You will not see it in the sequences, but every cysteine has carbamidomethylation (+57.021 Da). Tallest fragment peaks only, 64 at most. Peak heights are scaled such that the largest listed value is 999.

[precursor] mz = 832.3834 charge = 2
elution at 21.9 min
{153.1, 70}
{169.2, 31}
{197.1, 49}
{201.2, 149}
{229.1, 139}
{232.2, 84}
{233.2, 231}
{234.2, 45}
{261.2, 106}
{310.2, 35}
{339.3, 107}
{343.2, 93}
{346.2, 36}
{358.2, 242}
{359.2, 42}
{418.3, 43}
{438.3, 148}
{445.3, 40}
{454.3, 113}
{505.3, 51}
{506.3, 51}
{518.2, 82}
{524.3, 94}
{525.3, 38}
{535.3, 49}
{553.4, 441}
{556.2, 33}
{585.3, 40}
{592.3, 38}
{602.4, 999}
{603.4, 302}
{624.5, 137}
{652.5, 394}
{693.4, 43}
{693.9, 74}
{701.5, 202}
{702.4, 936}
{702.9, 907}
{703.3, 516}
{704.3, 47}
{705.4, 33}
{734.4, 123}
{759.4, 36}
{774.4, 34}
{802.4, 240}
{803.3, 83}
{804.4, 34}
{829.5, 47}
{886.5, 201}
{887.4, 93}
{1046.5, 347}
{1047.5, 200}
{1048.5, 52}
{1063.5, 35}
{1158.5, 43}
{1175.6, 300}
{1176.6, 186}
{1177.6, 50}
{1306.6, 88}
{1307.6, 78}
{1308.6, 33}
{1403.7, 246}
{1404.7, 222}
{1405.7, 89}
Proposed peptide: FLPMECGQVPSGEGR - 99%
Modifications: only the fixed ones | Molecular formula: C70H110N20O23S2 | Monoisotopic mass: 1662.7494 Da | Explained intensity: 54% | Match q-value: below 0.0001 | Source protein: NADH-ubiquinone/plastoquinone oxidoreductase chain 3 (Nmar_0276, A9A344) | Stretches of unproven order: F1-L2, G12-E13, G14-R15
Peaks accounted for:
y(2) 232.2
a(2) 233.2
b(2) 261.2
y(3)-H2O 343.2
b(3) 358.2
b(3) 13C 359.2
y(4) 418.3
y(5) 505.3
y(6)-NH3 585.3
y(6) 602.4
y(6) 13C 603.4
y(13)-H2O^2 693.4
y(7) 701.5
y(13)^2 702.4
y(8) 829.5
y(9) 886.5
y(9) 13C 887.4
y(10) 1046.5
y(10) 13C 1047.5
y(11)-NH3 1158.5
y(11) 1175.6
y(11) 13C 1176.6
y(12) 1306.6
y(12) 13C 1307.6
y(13) 1403.7
y(13) 13C 1404.7

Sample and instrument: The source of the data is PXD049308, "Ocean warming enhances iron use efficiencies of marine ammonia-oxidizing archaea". This sample is of Nitrosopumilus maritimus SCM1 origin. Sample details: strain: SCM1; material: whole cells; medium: trace metal clean medium with 1 mM ammonia. Protein digestion was performed with trypsin. MS used: Orbitrap Fusion. The fragment scans are low resolution (about ±0.5 m/z).